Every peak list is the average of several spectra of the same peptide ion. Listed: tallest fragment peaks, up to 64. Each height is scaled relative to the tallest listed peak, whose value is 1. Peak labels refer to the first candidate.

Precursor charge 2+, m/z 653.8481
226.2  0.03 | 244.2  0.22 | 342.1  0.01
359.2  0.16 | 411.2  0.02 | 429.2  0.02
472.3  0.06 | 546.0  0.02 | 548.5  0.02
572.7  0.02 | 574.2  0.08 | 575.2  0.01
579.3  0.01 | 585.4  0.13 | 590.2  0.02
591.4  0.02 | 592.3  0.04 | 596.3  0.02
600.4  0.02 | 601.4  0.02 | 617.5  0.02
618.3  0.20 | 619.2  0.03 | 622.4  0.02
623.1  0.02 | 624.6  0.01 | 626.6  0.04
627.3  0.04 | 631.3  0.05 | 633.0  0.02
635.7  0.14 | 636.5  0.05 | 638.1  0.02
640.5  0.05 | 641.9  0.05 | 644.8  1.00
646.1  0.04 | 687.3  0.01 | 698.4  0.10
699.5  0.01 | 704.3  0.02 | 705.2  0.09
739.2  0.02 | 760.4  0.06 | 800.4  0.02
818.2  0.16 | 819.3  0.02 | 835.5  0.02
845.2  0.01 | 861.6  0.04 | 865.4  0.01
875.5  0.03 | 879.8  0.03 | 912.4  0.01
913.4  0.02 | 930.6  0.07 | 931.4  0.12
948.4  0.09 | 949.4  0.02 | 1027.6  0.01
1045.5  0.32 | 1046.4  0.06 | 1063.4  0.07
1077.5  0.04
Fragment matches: y2+ (244.2), y4+ (472.3), y5+ (585.4), y6+ (698.4), y7+ (861.6), y9+ (1077.5), b7+ (835.5), b9+ (1063.4), y2-H2O+ (226.2), b5-NH3+ (592.3), b6-NH3+ (705.2), b8-NH3+ (931.4), b9-H2O+ (1045.5), y3+ or b3+ (359.2), y8+ or b8+ (948.4), precursor-H2O++ (644.8), y6+ isotope (699.5), b9-H2O+ isotope (1046.4)
Top hit: QTESYLLLDPK
ID confidence: 99%
Not ruled out: none close
Intensity explained: 62%; Taxon: Schizosaccharomyces pombe

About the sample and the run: This one is from Schizosaccharomyces pombe. Peptides were fragmented with CID. Fragment masses are of low resolution, good to about 0.5 m/z.